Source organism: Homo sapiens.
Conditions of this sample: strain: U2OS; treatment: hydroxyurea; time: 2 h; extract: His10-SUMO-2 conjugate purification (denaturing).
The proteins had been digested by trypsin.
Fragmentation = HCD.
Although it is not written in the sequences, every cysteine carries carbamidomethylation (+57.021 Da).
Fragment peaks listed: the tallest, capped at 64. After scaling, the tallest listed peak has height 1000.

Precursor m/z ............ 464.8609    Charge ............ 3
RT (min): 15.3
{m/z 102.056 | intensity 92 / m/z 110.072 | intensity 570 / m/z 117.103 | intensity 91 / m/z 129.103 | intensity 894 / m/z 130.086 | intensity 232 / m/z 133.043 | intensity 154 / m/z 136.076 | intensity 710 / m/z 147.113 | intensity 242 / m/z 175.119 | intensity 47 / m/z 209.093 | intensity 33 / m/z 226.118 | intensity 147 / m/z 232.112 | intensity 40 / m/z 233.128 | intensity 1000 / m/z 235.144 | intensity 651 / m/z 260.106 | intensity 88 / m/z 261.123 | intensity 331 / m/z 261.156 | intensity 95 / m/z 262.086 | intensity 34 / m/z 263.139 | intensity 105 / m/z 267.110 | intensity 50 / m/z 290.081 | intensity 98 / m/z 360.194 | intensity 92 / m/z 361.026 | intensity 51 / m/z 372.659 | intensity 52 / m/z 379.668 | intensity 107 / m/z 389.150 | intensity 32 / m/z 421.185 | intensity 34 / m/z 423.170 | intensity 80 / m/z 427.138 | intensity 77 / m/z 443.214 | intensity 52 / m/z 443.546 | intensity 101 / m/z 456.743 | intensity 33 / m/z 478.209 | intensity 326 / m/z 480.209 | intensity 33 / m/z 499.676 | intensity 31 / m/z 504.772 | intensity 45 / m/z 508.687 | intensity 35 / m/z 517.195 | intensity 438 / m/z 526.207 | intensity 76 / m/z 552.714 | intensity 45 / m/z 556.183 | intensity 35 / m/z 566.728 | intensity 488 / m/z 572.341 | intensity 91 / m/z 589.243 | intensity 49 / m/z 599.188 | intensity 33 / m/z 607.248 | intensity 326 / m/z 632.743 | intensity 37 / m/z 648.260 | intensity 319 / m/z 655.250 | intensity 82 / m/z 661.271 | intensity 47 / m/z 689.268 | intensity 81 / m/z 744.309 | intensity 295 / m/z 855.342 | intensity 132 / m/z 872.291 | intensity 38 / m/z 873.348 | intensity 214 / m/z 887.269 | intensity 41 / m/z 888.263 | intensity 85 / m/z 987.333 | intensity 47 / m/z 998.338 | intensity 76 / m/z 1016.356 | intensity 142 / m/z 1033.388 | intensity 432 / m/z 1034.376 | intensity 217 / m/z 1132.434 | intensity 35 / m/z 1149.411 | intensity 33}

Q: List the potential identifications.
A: PYVCEHEGCNK
How sure: 99%
Not ruled out: n/a

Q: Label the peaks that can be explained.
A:
ion	m/z
y(1)	147.113
y(2)	261.156
y(3)	421.185
y(4)	478.209
y(5)	607.248
y(6)	744.309
y(6)²⁺	372.659
y(7)	873.348
y(8)	1033.388
y(8)²⁺	517.195
y(9)²⁺	566.728
y(10)²⁺	648.260
b(2)	261.123
b(3)	360.194
b(9)	1132.434
y(1)-H2O	129.103
y(1)-NH3	130.086
y(5)-H2O	589.243
y(7)-H2O	855.342
y(8)-NH3	1016.356
y(8)-NH3²⁺	508.687
a(2)	233.128
internal VC-CO	232.112
internal YV-CO	235.144
internal VC	260.106
internal CE-CO	262.086
internal YV	263.139
internal EH	267.110
internal CE	290.081
internal VCE	389.150
internal YVC	423.170
internal CEH	427.138
internal VCEH	526.207
internal CEHE	556.183
E immonium	102.056
H immonium	110.072
C(cam) immonium	133.043
Y immonium	136.076